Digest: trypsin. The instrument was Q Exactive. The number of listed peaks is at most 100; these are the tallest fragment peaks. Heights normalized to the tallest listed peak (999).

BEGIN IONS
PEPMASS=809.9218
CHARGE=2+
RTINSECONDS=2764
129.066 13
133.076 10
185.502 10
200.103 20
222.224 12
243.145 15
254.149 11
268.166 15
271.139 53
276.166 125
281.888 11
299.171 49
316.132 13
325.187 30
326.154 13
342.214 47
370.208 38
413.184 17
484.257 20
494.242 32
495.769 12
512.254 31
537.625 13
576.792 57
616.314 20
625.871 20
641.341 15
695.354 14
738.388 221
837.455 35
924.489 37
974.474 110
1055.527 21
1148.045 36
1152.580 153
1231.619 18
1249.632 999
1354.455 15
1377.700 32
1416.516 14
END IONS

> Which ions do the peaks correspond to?
276.166,y2
641.341,y5
738.388,y6
837.455,y7
924.489,y8
1055.527,y9
1152.580,y10
576.792,y10^2
1249.632,y11
1377.700,y13
299.171,b4
370.208,b5
695.354,b8
1231.619,y11-H2O
616.314,y11-H2O^2
342.214,a5
129.066,GA internal
316.132,PMS internal
325.187,VGAP internal
326.154,PPM internal
413.184,PPMS internal
512.254,PPMSV internal

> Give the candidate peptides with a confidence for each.
* AAVGAPPMSVPHLDTR	99%

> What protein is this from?
Probable malate:quinone oxidoreductase 1 (mqo1, P65421), residues 291 to 306.

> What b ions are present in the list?
b4, b5 and b8.